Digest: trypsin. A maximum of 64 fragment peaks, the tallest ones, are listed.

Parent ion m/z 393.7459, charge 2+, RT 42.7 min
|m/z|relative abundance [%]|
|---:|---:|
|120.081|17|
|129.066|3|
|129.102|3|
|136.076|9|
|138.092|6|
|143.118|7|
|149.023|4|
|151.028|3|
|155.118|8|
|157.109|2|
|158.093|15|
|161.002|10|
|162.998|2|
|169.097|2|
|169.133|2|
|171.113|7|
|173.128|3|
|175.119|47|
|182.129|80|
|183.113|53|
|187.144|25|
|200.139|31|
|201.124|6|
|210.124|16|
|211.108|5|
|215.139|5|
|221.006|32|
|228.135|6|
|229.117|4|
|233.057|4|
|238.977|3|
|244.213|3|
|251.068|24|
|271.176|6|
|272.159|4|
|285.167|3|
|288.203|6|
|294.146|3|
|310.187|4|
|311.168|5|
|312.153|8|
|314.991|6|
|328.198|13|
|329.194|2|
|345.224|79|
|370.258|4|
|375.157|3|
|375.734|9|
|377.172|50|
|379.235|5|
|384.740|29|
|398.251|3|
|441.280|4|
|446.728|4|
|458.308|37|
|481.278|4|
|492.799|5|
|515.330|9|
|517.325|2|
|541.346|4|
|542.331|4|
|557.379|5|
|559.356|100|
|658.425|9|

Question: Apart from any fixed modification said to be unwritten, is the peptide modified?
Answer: No, none to report.

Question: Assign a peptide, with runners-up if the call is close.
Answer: QVTLGLR - 99%

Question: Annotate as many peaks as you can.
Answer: {"y1 +R": 175.119, "y2 +L": 288.203, "y3 +G": 345.224, "y4 +L": 458.308, "y5 +T": 559.356, "y6 +V": 658.425, "b2 +QV": 228.135, "y1-H2O": 157.109, "y1-NH3": 158.093, "y2-NH3": 271.176, "y3-NH3": 328.198, "y4-NH3": 441.280, "y5-H2O": 541.346, "y5-NH3": 542.331, "b2-H2O": 210.124, "b2-NH3": 211.108, "b3-H2O": 311.168, "b3-NH3": 312.153, "b5-H2O": 481.278, "a2": 200.139, "prec-H2O^2": 384.740, "internal-LG-CO": 143.118, "internal-LG": 171.113, "internal-VT-CO": 173.128, "internal-VT-H2O": 183.113, "internal-TL-CO": 187.144, "internal-VT": 201.124, "internal-TL": 215.139, "internal-TLG": 272.159}

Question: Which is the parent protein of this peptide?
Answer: Kinase subdomain-containing protein (PTSG_04996, F2U977, Salpingoeca rosetta), residues 429 to 435; number of other genes with the same peptide: 3.